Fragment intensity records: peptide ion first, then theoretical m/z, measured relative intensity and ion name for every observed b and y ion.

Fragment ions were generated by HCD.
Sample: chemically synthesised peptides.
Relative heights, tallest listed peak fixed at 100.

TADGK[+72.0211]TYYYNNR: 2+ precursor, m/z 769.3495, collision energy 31
173.092, 34% "b2"
175.119, 11% "y1"
288.119, 16% "b3"
289.162, 8% "y2"
345.140, 5% "b4"
403.205, 25% "y3"
497.225, 1% "y7++"
545.257, 5% "b5"
566.268, 44% "y4"
597.283, 2% "y8++"
646.304, 3% "b6"
682.294, 1% "b11++"
683.307, 1% "y10++"
729.331, 54% "y5"
809.368, 1% "b7"
892.395, 62% "y6"
972.431, 1% "b8"
993.442, 100% "y7"
1193.559, 7% "y8"
1250.580, 22% "y9"
1365.607, 20% "y10"
1436.644, 1% "y11"

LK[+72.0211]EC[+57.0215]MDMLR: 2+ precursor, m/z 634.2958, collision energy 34
175.119, 69% "y1"
288.203, 25% "y2"
314.207, 99% "b2"
419.243, 100% "y3"
443.250, 28% "b3"
534.270, 50% "y4"
665.311, 59% "y5"

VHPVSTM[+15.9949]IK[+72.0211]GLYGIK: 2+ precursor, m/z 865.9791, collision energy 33
147.113, 19% "y1"
237.135, 100% "b2"
317.218, 9% "y3"
334.187, 7% "b3"
480.282, 12% "y4"
606.339, 5% "y10++"
650.387, 13% "y6"
747.915, 14% "y13++"
816.445, 3% "y14++"
850.503, 16% "y7"
963.587, 5% "y8"
1110.623, 4% "y9"
1138.593, 4% "b10"
1211.670, 5% "y10"
1298.702, 22% "y11"
1397.771, 4% "y12"
1494.824, 45% "y13"

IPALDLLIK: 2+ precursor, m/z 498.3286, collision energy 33
147.113, 20% "y1"
211.144, 9% "b2"
260.197, 11% "y2"
282.181, 7% "b3"
373.281, 4% "y3"
441.787, 100% "y8++"
486.365, 11% "y4"
510.292, 18% "b5"
601.392, 7% "y5"
623.376, 23% "b6"
714.476, 36% "y6"
736.460, 4% "b7"
785.513, 48% "y7"
882.566, 30% "y8"